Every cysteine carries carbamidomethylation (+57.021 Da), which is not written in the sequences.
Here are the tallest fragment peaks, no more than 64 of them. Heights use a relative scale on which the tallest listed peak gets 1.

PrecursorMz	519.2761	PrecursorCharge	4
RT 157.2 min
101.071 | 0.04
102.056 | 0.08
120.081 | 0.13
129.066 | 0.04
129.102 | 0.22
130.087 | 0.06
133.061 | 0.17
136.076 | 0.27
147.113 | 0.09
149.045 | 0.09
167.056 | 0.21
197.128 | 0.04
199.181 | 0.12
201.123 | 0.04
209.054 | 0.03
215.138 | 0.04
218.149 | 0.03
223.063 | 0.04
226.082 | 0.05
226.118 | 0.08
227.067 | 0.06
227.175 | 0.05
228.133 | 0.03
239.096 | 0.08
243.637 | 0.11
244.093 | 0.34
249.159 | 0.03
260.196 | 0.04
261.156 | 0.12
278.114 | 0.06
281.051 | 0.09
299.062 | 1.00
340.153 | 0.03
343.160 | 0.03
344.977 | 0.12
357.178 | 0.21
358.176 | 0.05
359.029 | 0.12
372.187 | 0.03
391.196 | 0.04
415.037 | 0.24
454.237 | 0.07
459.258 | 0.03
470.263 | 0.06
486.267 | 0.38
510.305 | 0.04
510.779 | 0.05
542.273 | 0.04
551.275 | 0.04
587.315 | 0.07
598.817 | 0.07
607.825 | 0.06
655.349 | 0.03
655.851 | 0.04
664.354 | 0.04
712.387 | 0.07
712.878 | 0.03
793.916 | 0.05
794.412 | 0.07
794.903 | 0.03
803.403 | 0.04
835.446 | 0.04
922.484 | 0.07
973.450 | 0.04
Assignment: DQLIYNLLKEEQTPQNK (99%)
PTMs: none
Cleavages seen: 10 of 16
Protein match: L-lactate dehydrogenase A chain (LDHA, P00338)
Protein's organism: Homo sapiens
Precursor neutral mass: 2073.075 Da
Order not shown by the fragments: D1-Q2, Y5-L7, E10-Q12, P14-Q15
Peak annotations: 101.071 -> Imm-Q | 102.056 -> Imm-E | 129.102 -> y1-H2O | 130.087 -> y1-NH3 | 136.076 -> Imm-Y | 147.113 -> y1 | 199.181 -> internal LI-CO | 226.082 -> b2-H2O | 226.118 -> internal PQ | 227.067 -> b2-NH3 | 227.175 -> internal LI | 228.133 -> internal NL | 243.637 -> y4^2 | 244.093 -> b2 | 261.156 -> y2 | 278.114 -> internal YN | 340.153 -> b3-NH3 | 357.178 -> b3 | 372.187 -> y3-NH3 | 391.196 -> internal IYN | 470.263 -> b4 | 486.267 -> y4 | 542.273 -> y9-H2O^2 | 551.275 -> y9^2 | 587.315 -> y5 | 598.817 -> y10-H2O^2 | 607.825 -> y10^2 | 655.851 -> y11-NH3^2 | 712.387 -> y12-H2O^2 | 712.878 -> y12-NH3^2 | 793.916 -> y13-H2O^2 | 794.412 -> y13-NH3^2 | 973.450 -> y8

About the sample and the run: Sample species: Homo sapiens. Conditions of this sample: material: colorectal tissue, microdissected cells (FFPE); clinical group: adenoma. Enzyme used for proteolysis: trypsin. The spectra were recorded with HCD fragmentation.